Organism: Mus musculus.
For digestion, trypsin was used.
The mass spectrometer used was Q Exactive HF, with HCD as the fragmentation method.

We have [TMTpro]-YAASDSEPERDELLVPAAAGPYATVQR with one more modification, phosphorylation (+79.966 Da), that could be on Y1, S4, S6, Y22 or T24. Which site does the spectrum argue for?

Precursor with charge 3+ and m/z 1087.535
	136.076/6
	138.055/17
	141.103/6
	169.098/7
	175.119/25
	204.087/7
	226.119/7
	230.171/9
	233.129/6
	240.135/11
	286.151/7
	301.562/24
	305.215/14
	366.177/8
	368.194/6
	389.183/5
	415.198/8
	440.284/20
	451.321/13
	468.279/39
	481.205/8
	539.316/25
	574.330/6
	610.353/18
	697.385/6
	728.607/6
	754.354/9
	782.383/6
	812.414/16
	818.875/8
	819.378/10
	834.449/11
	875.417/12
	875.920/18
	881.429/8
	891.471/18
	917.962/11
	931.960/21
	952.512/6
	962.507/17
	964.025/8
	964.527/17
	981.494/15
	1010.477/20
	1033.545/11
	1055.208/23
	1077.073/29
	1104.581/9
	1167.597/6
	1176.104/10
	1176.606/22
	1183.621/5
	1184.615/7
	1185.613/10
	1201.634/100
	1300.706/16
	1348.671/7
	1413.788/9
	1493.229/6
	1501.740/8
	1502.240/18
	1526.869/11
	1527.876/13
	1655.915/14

ion(s): b4+ at 697.385 and b5+ at 812.414 | fits: S6 | does not fit: S4. b1+ at 468.279, b2+ at 539.316 and b3+ at 610.353 can be explained by S6 but not by Y1. Judged by y8+ at 891.471, y20++ at 1077.073 and y12+ at 1201.634, the fit is to S6 and not to Y22. S6 bears the modification, and the peptide is [TMTpro]-YAASDS[Phospho]EPERDELLVPAAAGPYATVQR.

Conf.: 0.99
Identified fragments: Y immonium 136.08, int PA-CO 141.10, int PA 169.10, y1+ 175.12, int AGP 226.12, int PAA 240.14, y2-NH3+ 286.15, intact tag 305.22, int PAAAG 368.19, int AGPY 389.18, a1+ 440.28, b1+ 468.28, b2+ 539.32, y5+ 574.33, b3+ 610.35, b4+ 697.39, b11-H3PO4++ 754.35, b5+ 812.41, b12-H3PO4++ 818.88, b12-H3PO4++ isotope 819.38, y7+ 834.45, b13-H3PO4++ 875.42, b13-H3PO4++ isotope 875.92, b6-H3PO4+ 881.43, y8+ 891.47, b14-H3PO4++ 931.96, y9+ 962.51, y18++ 964.03, y18++ isotope 964.53, b15-H3PO4++ 981.49, b7-H3PO4+ 1010.48, y10+ 1033.55, y20++ 1077.07, y11+ 1104.58, y22-H3PO4++ 1176.10, y22-H3PO4++ isotope 1176.61, y12-H2O+ 1183.62, y12-NH3+ 1184.62, y12-NH3+ isotope 1185.61, y12+ 1201.63, y13+ 1300.71, y14+ 1413.79, y15+ 1526.87, y15+ isotope 1527.88, y16+ 1655.92